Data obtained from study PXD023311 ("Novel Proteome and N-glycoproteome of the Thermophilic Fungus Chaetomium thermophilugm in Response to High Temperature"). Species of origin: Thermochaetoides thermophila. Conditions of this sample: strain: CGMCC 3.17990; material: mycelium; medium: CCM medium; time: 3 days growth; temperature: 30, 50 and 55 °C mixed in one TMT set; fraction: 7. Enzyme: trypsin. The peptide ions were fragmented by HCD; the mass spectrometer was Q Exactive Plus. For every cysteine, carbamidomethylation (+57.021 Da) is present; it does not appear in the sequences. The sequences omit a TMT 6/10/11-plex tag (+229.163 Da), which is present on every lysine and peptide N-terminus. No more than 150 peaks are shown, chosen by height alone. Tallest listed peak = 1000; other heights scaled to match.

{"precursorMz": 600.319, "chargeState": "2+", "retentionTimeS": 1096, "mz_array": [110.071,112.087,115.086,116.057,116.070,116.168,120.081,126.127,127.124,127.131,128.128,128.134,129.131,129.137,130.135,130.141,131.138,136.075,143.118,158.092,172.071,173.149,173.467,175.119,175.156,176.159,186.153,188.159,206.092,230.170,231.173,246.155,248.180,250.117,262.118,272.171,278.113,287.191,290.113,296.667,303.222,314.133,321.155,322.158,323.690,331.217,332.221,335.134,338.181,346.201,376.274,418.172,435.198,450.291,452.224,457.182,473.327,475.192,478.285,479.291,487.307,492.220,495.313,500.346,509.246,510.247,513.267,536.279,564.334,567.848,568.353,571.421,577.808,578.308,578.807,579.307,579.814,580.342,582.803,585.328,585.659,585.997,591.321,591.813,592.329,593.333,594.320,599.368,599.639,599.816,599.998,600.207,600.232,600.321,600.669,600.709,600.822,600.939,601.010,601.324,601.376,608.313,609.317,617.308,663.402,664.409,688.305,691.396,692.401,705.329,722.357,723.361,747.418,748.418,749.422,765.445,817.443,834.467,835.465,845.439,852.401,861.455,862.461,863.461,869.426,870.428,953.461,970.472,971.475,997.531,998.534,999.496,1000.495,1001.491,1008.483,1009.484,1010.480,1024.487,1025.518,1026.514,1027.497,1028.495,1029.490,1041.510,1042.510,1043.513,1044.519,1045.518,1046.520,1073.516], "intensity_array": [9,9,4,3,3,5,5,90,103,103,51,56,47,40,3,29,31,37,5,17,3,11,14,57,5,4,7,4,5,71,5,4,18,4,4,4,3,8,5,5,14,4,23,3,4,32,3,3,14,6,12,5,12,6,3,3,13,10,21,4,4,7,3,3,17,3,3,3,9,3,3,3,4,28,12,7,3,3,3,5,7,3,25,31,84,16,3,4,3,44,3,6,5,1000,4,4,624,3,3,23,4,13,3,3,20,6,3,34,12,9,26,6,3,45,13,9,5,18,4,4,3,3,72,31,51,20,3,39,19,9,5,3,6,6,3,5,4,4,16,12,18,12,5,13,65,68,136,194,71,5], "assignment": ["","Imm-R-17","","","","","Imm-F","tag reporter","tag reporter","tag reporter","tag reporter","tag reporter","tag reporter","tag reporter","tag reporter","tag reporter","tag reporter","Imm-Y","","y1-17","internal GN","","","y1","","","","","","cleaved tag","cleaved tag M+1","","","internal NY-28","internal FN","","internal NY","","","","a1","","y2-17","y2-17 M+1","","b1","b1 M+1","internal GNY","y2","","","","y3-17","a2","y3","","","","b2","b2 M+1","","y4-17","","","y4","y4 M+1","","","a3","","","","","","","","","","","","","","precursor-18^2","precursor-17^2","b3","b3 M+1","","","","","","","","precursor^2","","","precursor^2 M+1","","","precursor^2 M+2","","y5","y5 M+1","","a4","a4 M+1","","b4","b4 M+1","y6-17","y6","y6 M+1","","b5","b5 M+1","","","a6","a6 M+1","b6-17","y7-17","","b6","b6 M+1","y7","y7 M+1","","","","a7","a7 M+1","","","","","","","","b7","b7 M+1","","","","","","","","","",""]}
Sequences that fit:
1. TFNVGNYR [99%]
Monoisotopic mass: 1198.6298 Da
Share of listed intensity explained: 75%
From protein: fructose-2,6-bisphosphate 2-phosphatase (CTHT_0000660, G0RYV0)
Position in protein: 49-56
Organism: Chaetomium thermophilum
Precursor neutral mass: 1198.623 Da
Order taken from the database: none